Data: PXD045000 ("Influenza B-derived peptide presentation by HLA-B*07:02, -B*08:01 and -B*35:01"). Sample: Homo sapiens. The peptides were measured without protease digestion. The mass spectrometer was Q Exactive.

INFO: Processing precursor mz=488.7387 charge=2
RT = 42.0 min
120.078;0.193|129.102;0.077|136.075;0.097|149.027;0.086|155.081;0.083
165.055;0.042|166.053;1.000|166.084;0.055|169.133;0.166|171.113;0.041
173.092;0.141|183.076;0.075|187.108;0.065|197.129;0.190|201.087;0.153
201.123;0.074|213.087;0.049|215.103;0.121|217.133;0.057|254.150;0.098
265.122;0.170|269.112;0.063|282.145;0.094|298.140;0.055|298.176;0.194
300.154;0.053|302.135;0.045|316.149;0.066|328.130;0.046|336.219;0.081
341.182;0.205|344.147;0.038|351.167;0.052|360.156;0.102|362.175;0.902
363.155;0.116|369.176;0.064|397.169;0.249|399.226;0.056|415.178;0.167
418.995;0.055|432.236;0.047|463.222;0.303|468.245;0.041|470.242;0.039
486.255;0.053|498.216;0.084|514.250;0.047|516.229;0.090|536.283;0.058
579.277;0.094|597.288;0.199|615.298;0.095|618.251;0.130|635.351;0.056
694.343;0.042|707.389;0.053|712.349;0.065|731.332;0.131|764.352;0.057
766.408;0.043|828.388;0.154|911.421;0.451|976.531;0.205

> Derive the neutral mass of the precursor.
A neutral mass of 975.463 Da follows from (m/z − 1.00728) × 2.

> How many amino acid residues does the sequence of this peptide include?
9 residues in total.

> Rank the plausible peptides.
EAVDVTPVM(ox)
Conf.: very strong

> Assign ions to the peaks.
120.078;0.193 [?]|129.102;0.077 [?]|136.075;0.097 [?]|149.027;0.086 [?]|155.081;0.083 [?]
165.055;0.042 [?]|166.053;1.000 [y1]|166.084;0.055 [?]|169.133;0.166 [internal PV-CO]|171.113;0.041 [internal AV]
173.092;0.141 [a2]|183.076;0.075 [b2-H2O]|187.108;0.065 [internal VD-CO]|197.129;0.190 [internal PV]|201.087;0.153 [b2]
201.123;0.074 [y2-CH4SO]|213.087;0.049 [?]|215.103;0.121 [internal VD]|217.133;0.057 [?]|254.150;0.098 [?]
265.122;0.170 [y2]|269.112;0.063 [?]|282.145;0.094 [b3-H2O]|298.140;0.055 [internal DVT-H2O]|298.176;0.194 [y3-CH4SO]
300.154;0.053 [b3]|302.135;0.045 [?]|316.149;0.066 [internal DVT]|328.130;0.046 [?]|336.219;0.081 [?]
341.182;0.205 [?]|344.147;0.038 [?]|351.167;0.052 [?]|360.156;0.102 [?]|362.175;0.902 [y3]
363.155;0.116 [?]|369.176;0.064 [?]|397.169;0.249 [b4-H2O]|399.226;0.056 [y4-CH4SO]|415.178;0.167 [b4]
418.995;0.055 [?]|432.236;0.047 [?]|463.222;0.303 [y4]|468.245;0.041 [?]|470.242;0.039 [?]
486.255;0.053 [a5]|498.216;0.084 [?]|514.250;0.047 [b5]|516.229;0.090 [?]|536.283;0.058 [?]
579.277;0.094 [?]|597.288;0.199 [b6-H2O]|615.298;0.095 [b6]|618.251;0.130 [?]|635.351;0.056 [?]
694.343;0.042 [b7-H2O]|707.389;0.053 [?]|712.349;0.065 [b7]|731.332;0.131 [?]|764.352;0.057 [?]
766.408;0.043 [?]|828.388;0.154 [?]|911.421;0.451 [?]|976.531;0.205 [?]

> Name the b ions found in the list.
b2, b3, b4, b5, b6 and b7.

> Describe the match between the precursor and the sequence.
By calculation the m/z is 488.7364, which means an error of +4.7 ppm.

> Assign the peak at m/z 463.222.
m/z: 463.222 | Ion: y4 | Description: the last 4 residues (TPVM), charge 1+